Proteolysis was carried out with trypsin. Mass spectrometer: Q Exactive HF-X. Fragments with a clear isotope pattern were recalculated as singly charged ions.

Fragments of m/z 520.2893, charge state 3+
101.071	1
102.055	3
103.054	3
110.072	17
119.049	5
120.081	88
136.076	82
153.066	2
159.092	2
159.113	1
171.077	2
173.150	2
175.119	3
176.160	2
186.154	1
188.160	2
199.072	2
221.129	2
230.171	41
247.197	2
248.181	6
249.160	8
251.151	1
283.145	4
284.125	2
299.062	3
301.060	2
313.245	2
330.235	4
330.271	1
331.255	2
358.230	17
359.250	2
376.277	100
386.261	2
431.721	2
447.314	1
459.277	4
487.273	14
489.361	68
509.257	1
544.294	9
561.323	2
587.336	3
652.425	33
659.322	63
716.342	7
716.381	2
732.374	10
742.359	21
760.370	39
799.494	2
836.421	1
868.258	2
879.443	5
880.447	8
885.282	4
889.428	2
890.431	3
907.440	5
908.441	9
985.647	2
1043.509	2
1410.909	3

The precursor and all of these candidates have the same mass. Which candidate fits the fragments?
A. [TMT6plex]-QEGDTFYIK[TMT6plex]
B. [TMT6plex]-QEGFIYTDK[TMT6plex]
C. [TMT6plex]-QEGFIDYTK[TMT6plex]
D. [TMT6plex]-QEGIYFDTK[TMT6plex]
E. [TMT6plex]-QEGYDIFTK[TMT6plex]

[TMT6plex]-QEGDTFYIK[TMT6plex], choice A. Totals of matched b and y ions: 10 for A, 4 for B, 4 for C, 4 for D and 4 for E.

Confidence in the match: near certain, 99%
Peak labels: 376.277 -> y1, 489.361 -> y2, 652.425 -> y3, 799.494 -> y4, 358.230 -> b1, 487.273 -> b2, 544.294 -> b3, 659.322 -> b4, 760.370 -> b5, 907.440 -> b6, 359.250 -> y1-NH3, 742.359 -> b5-H2O, 889.428 -> b6-H2O, 330.235 -> a1, 459.277 -> a2, 732.374 -> a5, 879.443 -> a6, 101.071 -> imm. Q, 102.055 -> imm. E, 120.081 -> imm. F, 136.076 -> imm. Y, 230.171 -> cleaved tag